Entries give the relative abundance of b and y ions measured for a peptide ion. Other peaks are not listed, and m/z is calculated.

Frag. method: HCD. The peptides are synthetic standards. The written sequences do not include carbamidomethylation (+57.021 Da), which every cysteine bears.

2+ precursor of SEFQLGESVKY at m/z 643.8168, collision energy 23
182.081	260	y1
217.082	679	b2
310.176	559	y2
364.150	220	b3
409.245	80	y3
462.245	40	y8++
492.209	260	b4
496.277	260	y4
535.779	719	y9++
553.280	70	b10++
600.301	40	y10++
605.293	360	b5
625.319	80	y5
662.314	60	b6
682.341	999	y6
791.357	150	b7
795.425	729	y7
878.389	80	b8
923.483	420	y8
977.457	150	b9
1070.552	709	y9
1105.552	90	b10

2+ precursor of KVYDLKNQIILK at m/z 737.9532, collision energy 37
147.113	999	y1
228.171	333	b2
260.197	925	y2
373.281	333	y3
391.234	222	b3
428.784	74	y7++
431.245	111	b7++
485.326	74	y8++
486.365	148	y4
495.274	222	b8++
506.261	333	b4
551.816	74	b9++
614.424	111	y5
619.345	333	b5
624.372	111	y10++
728.466	407	y6
747.440	259	b6
856.561	259	y7
969.646	185	y8
989.541	296	b8
1084.672	259	y9
1102.625	259	b9
1215.710	111	b10
1247.736	407	y10

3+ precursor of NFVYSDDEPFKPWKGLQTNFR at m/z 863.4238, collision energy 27
262.119	573	b2
361.187	559	b3
482.272	13	y8++
524.250	40	b4
537.278	13	y4
623.838	93	y10++
665.337	27	y5
687.886	27	y11++
809.946	213	y13++
835.442	107	y7
874.468	120	y14++
931.981	107	y15++
963.537	27	y8
989.495	120	y16++
1033.010	453	y17++
1114.542	999	y18++
1164.076	480	y19++
1246.669	146	y10

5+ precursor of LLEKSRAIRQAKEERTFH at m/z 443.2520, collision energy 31
156.077	758	y1
227.175	103	b2
280.651	103	y4++
345.172	999	y5++
409.693	34	y6++
576.980	69	y14+++
619.678	241	y15+++
651.339	34	y10++
662.692	379	y16+++

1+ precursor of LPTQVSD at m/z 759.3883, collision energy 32
211.144	330	b2
221.077	170	y2
312.192	230	b3
440.250	999	b4
448.204	80	y4
539.319	589	b5
626.351	110	b6
646.304	360	y6